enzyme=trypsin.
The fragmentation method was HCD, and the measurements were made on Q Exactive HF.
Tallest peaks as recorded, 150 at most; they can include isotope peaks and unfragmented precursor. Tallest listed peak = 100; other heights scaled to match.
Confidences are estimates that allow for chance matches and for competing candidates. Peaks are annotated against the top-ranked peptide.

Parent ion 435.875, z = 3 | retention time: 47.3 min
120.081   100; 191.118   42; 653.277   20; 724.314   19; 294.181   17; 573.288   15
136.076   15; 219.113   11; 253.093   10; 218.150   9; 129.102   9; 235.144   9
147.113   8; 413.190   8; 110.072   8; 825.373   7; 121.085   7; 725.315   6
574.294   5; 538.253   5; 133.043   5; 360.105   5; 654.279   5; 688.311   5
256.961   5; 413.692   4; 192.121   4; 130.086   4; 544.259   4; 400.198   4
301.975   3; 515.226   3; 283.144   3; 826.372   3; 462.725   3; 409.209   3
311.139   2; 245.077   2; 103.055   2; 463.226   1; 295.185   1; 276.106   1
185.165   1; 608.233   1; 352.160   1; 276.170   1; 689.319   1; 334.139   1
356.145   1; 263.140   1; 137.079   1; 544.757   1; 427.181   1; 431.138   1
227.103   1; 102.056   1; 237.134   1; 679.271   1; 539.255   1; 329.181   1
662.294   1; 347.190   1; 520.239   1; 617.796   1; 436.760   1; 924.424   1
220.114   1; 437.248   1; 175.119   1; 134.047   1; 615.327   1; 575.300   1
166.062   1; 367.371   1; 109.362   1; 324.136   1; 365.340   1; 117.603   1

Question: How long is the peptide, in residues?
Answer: 11 residues in total.

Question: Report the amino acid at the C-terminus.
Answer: Lysine, i.e. K.

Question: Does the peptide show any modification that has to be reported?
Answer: The answer is no.

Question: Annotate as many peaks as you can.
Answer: 147.11 y1 +K; 218.15 y2 +A; 347.19 y3 +E; 573.29 y5 +PE; 688.31 y6 +D; 825.37 y7 +H; 413.19 y7^2; 462.73 y8^2 +V; 544.26 y9^2 +Y; 617.80 y10^2 +F; 219.11 b2 +AF; 129.10 y1-18; 130.09 y1-17; 329.18 y3-18; 191.12 a2; 227.10 int(PE); 235.14 int(YV-28); 237.13 int(VH); 253.09 int(HD); 263.14 int(YV); 283.14 int(FY-28); 311.14 int(FY); 352.16 int(VHD); 356.15 int(PEE); 400.20 int(YVH); 427.18 int(PEEA); 515.23 int(YVHD); 102.06 immonium E; 110.07 immonium H; 120.08 immonium F; 136.08 immonium Y; 121.09 immonium F isotope; 137.08 immonium Y isotope; 192.12 a2 isotope; 220.11 b2 isotope; 413.69 y7^2 isotope; 463.23 y8^2 isotope; 544.76 y9^2 isotope; 574.29 y5 isotope; 575.30 y5 2nd isotope; 689.32 y6 isotope; 826.37 y7 isotope

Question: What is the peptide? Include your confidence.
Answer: AFYVHDPEEAK (very high, 99%)